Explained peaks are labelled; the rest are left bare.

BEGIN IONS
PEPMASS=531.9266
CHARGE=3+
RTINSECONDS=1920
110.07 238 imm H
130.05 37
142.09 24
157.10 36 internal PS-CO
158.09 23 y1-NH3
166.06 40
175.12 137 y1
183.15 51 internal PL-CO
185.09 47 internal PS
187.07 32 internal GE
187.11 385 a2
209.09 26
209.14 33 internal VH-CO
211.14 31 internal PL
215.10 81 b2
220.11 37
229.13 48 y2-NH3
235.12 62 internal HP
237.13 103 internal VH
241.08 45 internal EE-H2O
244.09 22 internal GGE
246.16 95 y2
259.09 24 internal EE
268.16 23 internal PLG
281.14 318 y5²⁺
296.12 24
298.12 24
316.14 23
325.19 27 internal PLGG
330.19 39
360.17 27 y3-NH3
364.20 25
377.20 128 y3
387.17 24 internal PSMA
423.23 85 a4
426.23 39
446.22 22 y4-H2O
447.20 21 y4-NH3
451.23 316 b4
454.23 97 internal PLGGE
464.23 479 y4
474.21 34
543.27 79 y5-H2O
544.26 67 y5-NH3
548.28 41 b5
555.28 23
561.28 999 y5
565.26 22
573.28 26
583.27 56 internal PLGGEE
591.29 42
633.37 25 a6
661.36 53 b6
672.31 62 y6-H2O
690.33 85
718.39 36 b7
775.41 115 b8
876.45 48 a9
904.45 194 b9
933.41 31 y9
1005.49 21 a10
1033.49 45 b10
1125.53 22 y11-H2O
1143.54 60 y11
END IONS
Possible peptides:
1. DVVHPLGGEEPSMAR	99%
Chemical formula: C67H108N20O23S; Calculated mass: 1592.7617 Da; Precursor error: -2.3 ppm; Explained intensity: 90%; Backbone bonds with an ion: 12 of 14; Order not shown by the fragments: D1-V2, V3-H4

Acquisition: The sample: run type: standard. Fragmented using HCD. These are synthetic peptides, not a digest.